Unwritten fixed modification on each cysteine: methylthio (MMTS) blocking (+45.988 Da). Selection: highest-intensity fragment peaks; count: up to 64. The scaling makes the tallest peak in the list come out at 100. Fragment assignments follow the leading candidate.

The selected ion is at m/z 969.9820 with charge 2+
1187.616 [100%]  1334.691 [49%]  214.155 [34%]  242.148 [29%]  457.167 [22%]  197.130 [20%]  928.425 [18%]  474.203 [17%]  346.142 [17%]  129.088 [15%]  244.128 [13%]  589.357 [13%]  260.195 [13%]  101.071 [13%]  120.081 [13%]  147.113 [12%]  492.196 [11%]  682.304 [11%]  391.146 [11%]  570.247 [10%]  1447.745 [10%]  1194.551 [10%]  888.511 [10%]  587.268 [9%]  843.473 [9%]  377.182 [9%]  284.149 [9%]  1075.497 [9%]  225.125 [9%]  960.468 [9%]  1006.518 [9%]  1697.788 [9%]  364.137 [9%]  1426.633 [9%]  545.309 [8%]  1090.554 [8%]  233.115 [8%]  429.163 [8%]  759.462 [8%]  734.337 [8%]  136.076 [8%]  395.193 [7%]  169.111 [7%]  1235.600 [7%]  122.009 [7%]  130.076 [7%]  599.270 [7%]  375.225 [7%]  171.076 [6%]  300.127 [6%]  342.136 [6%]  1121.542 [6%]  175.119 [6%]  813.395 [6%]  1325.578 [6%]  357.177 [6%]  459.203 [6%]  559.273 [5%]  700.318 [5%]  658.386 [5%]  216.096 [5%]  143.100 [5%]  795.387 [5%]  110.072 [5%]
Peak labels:
y1: 147.113
y2: 260.195
y3: 375.225
y5: 589.357
y7: 759.462
y8: 888.511
y10: 1090.554
y11: 1187.616
y12: 1334.691
y13: 1447.745
y15: 1697.788
b2: 242.148
b3: 391.146
b4: 492.196
b2-NH3: 225.125
b5-H2O: 587.268
b6-H2O: 734.337
a1: 101.071
a2: 214.155
int(LCT): 364.137
int(PSDE): 429.163
int(PSDEGL): 599.270
imm(F): 120.081
Peptide candidates:
1. QLCTLFPSDEGLTIDLK (99%)
Modifications: only the fixed ones
Elemental formula: C85H139N19O28S2
Error: +0.8 ppm
Bonds covered: 12 of 16
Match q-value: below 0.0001
Precursor neutral mass: 1937.949 Da

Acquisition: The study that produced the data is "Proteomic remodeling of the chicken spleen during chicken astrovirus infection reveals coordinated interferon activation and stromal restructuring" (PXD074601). Sample origin: Gallus gallus. Recorded for this sample: strain: specific-pathogen-free White Leghorn; material: spleen; time: 4 days post-infection. Proteins were subjected to digestion with trypsin. The instrument in this experiment was Q Exactive.